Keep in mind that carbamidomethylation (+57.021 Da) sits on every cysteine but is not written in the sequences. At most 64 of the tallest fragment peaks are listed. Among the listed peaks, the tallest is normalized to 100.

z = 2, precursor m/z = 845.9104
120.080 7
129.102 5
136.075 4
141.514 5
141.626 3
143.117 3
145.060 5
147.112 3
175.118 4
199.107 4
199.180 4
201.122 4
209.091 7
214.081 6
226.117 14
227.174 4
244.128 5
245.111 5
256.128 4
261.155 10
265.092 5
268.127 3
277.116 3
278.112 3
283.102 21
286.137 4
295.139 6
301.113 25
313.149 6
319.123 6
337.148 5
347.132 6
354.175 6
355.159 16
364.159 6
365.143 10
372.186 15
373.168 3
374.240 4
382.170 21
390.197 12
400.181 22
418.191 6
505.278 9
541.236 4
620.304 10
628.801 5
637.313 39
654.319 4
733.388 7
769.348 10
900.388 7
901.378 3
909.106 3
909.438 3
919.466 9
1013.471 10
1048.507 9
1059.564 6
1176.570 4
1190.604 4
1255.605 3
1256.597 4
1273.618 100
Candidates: {"GSSSVPQEWLDMINK": "very strong, 99%"}
Formula: C73H115N19O25S
Calculated monoisotopic mass: 1689.8032 Da
Precursor error: +1.8 ppm
Intensity explained: 63%
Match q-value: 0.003
Ion assignments: 129.102 (y1-H2O), 145.060 (b2), 147.112 (y1), 214.081 (b3-H2O), 226.117 (int(PQ)), 244.128 (y2-NH3), 261.155 (y2), 301.113 (b4-H2O), 319.123 (b4), 337.148 (int(PQE-H2O)), 355.159 (int(PQE)), 374.240 (y3), 390.197 (a5), 400.181 (b5-H2O), 418.191 (b5), 505.278 (y4), 541.236 (int(PQEW)), 620.304 (y5), 628.801 (y10-NH3 2+), 637.313 (y10 2+), 654.319 (int(PQEWL)), 733.388 (y6), 769.348 (int(PQEWLD)), 919.466 (y7), 1048.507 (y8), 1176.570 (y9), 1255.605 (y10-H2O), 1256.597 (y10-NH3), 1273.618 (y10)

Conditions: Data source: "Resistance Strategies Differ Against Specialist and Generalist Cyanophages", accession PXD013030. Experimental condition: organism: Synechococcus; treatment: cyanophage infection. Digested with trypsin. Fragment spectra were generated by HCD and measured on Q Exactive.